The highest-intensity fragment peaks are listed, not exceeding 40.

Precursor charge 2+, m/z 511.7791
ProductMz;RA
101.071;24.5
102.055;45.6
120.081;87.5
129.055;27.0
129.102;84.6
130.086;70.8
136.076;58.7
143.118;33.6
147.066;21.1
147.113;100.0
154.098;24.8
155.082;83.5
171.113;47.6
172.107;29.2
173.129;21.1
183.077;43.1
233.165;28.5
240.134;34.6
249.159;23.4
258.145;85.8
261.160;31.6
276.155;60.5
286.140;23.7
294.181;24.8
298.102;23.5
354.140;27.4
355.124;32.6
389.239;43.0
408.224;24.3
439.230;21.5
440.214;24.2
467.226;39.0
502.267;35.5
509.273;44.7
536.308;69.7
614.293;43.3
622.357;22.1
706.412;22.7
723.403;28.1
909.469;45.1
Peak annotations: y1 +K = 147.113, y2 +F = 294.181, y3 +N = 408.224, y4 +T = 509.273, y5 +L = 622.357, y6 +T = 723.403, y8 +GE = 909.469, b2 +LG = 171.113, y1-H2O = 129.102, y1-NH3 = 130.086, a2 = 143.118, imm(E) = 102.055, imm(F) = 120.081
Sequence: LGETLTNFK, probability 99%
Chemical formula: C46H75N11O15
Calculated mass: 1021.5444 Da
Error: -0.7 ppm
Share of listed intensity explained: 40%
Bonds covered: 8 of 8
From protein: Ubiquitin carboxyl-terminal hydrolase (Uch-L5, Q9XZ61)
Position in protein: 105-113
Taxon: Drosophila melanogaster
Precursor neutral mass: 1021.544 Da
Order not shown by the fragments: none

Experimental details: The sample was sourced from Drosophila melanogaster. The digesting enzyme was trypsin. Note that the data were acquired on Q Exactive with HCD fragmentation.